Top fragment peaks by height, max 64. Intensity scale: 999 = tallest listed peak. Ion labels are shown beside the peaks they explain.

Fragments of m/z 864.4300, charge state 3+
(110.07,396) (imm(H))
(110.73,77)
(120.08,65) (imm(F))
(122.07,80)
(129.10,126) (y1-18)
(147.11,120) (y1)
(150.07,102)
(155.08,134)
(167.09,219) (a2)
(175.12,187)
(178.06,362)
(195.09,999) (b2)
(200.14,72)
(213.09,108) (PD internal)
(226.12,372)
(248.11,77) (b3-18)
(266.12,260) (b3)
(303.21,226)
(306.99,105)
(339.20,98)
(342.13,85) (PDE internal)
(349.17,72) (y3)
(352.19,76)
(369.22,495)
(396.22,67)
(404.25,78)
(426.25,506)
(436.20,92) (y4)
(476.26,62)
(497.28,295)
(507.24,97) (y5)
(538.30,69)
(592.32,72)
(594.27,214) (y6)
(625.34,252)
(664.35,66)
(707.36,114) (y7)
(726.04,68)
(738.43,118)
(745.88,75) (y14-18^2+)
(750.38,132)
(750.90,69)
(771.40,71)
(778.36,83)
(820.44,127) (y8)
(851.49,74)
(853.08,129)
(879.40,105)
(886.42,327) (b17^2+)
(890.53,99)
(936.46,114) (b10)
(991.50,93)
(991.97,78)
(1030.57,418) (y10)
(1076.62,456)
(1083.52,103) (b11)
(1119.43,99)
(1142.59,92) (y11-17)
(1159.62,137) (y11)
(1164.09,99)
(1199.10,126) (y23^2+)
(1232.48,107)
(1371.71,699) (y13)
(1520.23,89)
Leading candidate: GHAGSINEVAFHPDEPIIISASSDK
Certainty: 0.99
Chemical formula: C113H175N31O39
Precursor error: +0.7 ppm
Protein's organism: Homo sapiens
Neutral mass: 2590.268 Da
Order not shown by the fragments: G1-H2, G4-A10, P13-D14, P16-I17, S23-D24

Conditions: The sample is from Homo sapiens. Fragmentation by HCD.